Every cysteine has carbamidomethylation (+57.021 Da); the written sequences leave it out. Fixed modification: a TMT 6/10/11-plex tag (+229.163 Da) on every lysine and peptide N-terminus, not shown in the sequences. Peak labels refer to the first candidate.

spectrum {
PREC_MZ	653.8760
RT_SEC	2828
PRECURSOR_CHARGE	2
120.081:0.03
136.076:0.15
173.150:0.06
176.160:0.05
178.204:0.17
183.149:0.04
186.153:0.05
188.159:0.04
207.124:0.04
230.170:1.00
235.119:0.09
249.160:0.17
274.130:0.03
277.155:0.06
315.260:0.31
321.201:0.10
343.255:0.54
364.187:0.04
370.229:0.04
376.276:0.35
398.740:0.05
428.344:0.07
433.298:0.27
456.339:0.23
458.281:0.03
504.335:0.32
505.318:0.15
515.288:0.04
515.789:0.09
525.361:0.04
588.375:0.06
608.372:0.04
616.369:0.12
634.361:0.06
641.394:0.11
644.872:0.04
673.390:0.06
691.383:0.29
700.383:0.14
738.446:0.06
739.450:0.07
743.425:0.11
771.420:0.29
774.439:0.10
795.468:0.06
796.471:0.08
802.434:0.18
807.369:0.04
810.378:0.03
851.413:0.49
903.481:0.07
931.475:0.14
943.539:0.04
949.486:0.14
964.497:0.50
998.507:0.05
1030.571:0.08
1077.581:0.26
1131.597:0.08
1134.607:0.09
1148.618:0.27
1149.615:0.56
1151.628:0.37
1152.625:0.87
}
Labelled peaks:
230.17,tag ion
315.26,a1
343.26,b1
376.28,y1
428.34,a2
456.34,b2
505.32,y2
588.38,a3
616.37,b3
634.36,y3
644.87,prec-H2O^2+
673.39,b4
691.38,y4
774.44,a5
802.43,b5
851.41,y5
903.48,a6
931.48,b6
964.50,y6
Suggested sequence: LLCGEEK (very high)
Modifications: only the fixed ones
Calculated mass: 1305.7368 Da
Precursor mass error: +0.5 ppm
Bond coverage: 6 of 6
Protein match: RAB7A-interacting MON1-CCZ1 complex subunit 1 (Rimoc1, Q8BR90)
Residues: 49-55
Neutral mass: 1305.737 Da

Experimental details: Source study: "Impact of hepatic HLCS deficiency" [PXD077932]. The sample is from Mus musculus. Experimental condition: run type: fraction series; material: liver; genotype: Hlcs floxed; time: 24 h fasted; tmt mix: eGFP-injected control and iCre-injected Hlcs liver knockout; fraction: 5. The digestion used trypsin. Measured on Orbitrap Fusion Lumos (HCD).